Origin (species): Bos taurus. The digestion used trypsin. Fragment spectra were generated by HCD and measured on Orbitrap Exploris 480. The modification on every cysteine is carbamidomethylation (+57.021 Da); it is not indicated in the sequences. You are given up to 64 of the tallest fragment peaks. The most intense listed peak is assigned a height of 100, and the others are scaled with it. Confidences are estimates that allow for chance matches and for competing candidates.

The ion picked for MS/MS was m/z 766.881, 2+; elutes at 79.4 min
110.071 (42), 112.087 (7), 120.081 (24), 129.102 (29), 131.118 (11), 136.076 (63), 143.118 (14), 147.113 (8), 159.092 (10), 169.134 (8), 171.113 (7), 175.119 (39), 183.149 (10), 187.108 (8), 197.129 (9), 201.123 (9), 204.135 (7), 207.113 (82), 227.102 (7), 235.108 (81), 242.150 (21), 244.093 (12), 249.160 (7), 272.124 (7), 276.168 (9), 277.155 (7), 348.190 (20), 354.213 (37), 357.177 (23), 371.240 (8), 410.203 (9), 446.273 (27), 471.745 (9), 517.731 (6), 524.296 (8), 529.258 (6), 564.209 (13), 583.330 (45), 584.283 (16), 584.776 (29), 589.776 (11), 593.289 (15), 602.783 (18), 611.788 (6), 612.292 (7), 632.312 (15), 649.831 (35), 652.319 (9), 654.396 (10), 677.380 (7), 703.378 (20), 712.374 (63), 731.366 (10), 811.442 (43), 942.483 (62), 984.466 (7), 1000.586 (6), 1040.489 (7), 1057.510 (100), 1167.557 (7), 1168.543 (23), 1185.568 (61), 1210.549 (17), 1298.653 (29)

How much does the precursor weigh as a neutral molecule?
Neutral mass: 1531.747 Da; formula: (m/z − 1.00728) × 2.

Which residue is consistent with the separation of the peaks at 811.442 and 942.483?
The spacing comes out at 131.041. That corresponds to methionine (M), residue mass 131.040.

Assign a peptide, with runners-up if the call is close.
AYLQDMVEHGITR
P(correct): 99%

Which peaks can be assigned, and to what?
1057.51 y9, 207.11 a2, 235.11 b2, 712.37 y6, 136.08 Imm-Y, 942.48 y8, 1185.57 y10, 583.33 y5, 811.44 y7, 110.07 Imm-H, 175.12 y1, 649.83 y11(2+), 1298.65 y11, 584.78 y10-17(2+), 446.27 y4, 1168.54 y10-17, 357.18 int(LQD), 242.15 int(LQ), 348.19 b3, 584.28 y10-18(2+), 593.29 y10(2+), 143.12 int(GI-28), 244.09 int(QD), 731.37 y12(2+), 276.17 y2, 471.75 y8(2+), 371.24 y3-18, 249.16 int(YL-28), 1167.56 y10-18, 1040.49 y9-17, 171.11 int(GI), 277.16 int(YL), 112.09 Imm-R-17, 529.26 y9(2+)

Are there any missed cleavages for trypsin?
None were missed.

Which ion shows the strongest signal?
The peak at m/z 1057.510 belongs to y9, i.e. the last 9 residues (DMVEHGITR), charge 1+.

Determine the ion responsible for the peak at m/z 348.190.
m/z 348.190 is b3: the first 3 residues (AYL), charge 1+.